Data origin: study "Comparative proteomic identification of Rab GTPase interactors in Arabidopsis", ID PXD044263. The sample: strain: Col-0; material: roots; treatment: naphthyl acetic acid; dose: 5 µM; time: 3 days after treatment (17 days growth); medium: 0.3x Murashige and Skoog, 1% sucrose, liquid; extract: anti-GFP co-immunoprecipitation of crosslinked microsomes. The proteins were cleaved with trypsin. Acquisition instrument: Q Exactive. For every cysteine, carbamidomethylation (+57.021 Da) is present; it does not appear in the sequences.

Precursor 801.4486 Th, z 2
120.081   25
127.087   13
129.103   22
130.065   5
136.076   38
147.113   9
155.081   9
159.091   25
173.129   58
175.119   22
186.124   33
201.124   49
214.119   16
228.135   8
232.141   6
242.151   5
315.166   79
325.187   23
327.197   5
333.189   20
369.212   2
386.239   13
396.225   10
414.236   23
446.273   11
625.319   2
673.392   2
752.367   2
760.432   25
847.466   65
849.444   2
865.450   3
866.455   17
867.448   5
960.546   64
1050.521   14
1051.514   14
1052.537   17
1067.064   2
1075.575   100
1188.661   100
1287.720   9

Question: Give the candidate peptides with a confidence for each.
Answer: SLNVLDLSSNLLTGR (almost certain, 99%)

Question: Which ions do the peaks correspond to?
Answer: 1075.575 is y10 | 1188.661 is y11 | 315.166 is b3 | 847.466 is y8 | 960.546 is y9 | 173.129 is a2 | 201.124 is b2 | 186.124 is internal NV-CO | 760.432 is y7 | 414.236 is b4 | 175.119 is y1 | 333.189 is y3 | 214.119 is internal NV | 386.239 is a4 | 446.273 is y4 | 396.225 is b4-H2O | 1287.720 is y12 | 228.135 is internal LN | 232.141 is y2 | 625.319 is b6-NH3

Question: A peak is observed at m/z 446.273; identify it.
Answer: The peak at m/z 446.273 is assigned to y4, which represents the last 4 residues (LTGR), charge 1+.

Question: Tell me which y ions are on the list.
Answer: y1, y2, y3, y4, y7, y8, y9, y10, y11 and y12.

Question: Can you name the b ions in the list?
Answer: b2, b3 and b4.